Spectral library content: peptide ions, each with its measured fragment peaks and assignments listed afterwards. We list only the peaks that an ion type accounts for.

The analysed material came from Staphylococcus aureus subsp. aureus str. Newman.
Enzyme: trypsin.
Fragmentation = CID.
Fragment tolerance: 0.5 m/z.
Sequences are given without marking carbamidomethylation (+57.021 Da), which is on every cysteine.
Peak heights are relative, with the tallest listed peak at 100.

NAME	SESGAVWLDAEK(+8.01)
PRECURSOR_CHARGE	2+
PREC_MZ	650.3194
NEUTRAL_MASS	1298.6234
#Peak m/z	relative abundance	annotation
769.5	100	y6
1083.7	49	y10
641.3	48	precursor-H2O++
868.6	47	y7
513.3	22	b6-H2O
583.4	22	y5
996.7	21	y9
414.3	20	b5-H2O
531.3	19	b6
470.3	16	y4
533.4	13	y10-H2O++
542.4	12	y10++
802.6	12	a8
432.3	10	b5
1145.6	8	b11
699.5	8	b7-H2O
830.5	8	b8
812.4	7	b8-H2O
717.5	7	b7
939.6	7	y8
945.5	6	b9
503.4	6	a6
$$$$
Chance of being right: 99%

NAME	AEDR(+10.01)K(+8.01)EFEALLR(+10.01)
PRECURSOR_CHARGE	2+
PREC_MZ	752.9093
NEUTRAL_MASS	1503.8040
#Peak m/z	relative abundance	annotation
652.9	100	y10++
743.8	63	precursor-H2O++
595.3	41	y9++
1023.7	25	y8 or b8
482.4	21	b4 or y4
644.1	10	y10-H2O++
1320.9	10	b11
887.6	9	y7
730.6	7	b6-NH3
740.5	6	y6-H2O
758.6	6	y6
618.4	5	b5
717.6	5	y11++
869.6	5	y7-H2O
729.5	4	b6-H2O
$$$$
Chance of being right: 99%